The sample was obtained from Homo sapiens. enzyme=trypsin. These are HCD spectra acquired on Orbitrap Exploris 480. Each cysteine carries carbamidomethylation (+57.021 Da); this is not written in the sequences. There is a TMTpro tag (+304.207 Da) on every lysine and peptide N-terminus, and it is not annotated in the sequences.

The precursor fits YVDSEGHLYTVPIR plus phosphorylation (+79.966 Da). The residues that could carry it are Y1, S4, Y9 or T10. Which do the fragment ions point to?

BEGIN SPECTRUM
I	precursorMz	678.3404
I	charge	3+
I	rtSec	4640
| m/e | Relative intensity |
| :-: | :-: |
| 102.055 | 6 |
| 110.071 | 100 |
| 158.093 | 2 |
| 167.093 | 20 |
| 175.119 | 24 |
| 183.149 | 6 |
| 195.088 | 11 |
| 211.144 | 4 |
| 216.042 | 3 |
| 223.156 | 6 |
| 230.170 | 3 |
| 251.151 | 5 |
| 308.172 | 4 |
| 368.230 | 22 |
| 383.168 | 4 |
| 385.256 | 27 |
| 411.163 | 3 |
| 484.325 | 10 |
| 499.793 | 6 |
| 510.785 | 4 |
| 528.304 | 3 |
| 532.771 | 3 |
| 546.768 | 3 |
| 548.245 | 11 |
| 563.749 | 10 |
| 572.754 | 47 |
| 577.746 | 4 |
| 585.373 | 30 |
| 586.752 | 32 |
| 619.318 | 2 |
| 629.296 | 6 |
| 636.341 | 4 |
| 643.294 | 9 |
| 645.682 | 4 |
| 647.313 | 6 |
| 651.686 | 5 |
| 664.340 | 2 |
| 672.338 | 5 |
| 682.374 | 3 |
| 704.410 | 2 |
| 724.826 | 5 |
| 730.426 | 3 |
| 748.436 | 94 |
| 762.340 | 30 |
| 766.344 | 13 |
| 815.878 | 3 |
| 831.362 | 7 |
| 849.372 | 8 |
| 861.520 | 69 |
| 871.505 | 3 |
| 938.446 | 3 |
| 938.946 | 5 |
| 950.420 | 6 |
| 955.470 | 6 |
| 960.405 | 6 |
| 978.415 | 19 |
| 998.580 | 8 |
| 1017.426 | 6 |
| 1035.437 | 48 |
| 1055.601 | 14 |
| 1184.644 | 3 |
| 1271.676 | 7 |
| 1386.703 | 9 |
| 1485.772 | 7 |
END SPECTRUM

With the modification at Y1, the peptide reads Y[+79.9663]VDSEGHLYTVPIR. b1 at 548.245, b3 at 762.340 and y12 at 1386.703: consistent with Y1, not with S4. Checked against y6 at 748.436, y7 at 861.520 and b6 at 1035.437: Y1 fits, no fit for Y9. Looking at y6 at 748.436, y7 at 861.520 and b6 at 1035.437, the match is with Y1, not with T10.

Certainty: 99%
Fragment annotation: imm. E 102.055 | imm. H 110.071 | y1-NH3 158.093 | internal GH-CO 167.093 | y1 175.119 | internal PI-CO 183.149 | internal GH 195.088 | internal PI 211.144 | imm. Y(ph) 216.042 | internal HL-CO 223.156 | internal HL 251.151 | internal GHL 308.172 | y3-NH3 368.230 | y3 385.256 | internal SEGH 411.163 | y4 484.325 | y8++ 499.793 | y9++ 528.304 | b1 548.245 | b7-H2O++ 577.746 | y5 585.373 | b7++ 586.752 | a2 619.318 | b2-H2O 629.296 | y11++ 636.341 | b8++ 643.294 | precursor-H3PO4+++ 645.682 | b2 647.313 | precursor-H2O+++ 672.338 | b9++ 724.826 | y6-H2O 730.426 | y6 748.436 | b3 762.340 | b10-H2O++ 766.344 | b11-H2O++ 815.878 | b4-H2O 831.362 | b4 849.372 | y7 861.520 | a5 950.420 | b5-H2O 960.405 | b5 978.415 | y8 998.580 | b6-H2O 1017.426 | b6 1035.437 | y9 1055.601 | y10 1184.644 | y11 1271.676 | y12 1386.703 | y13 1485.772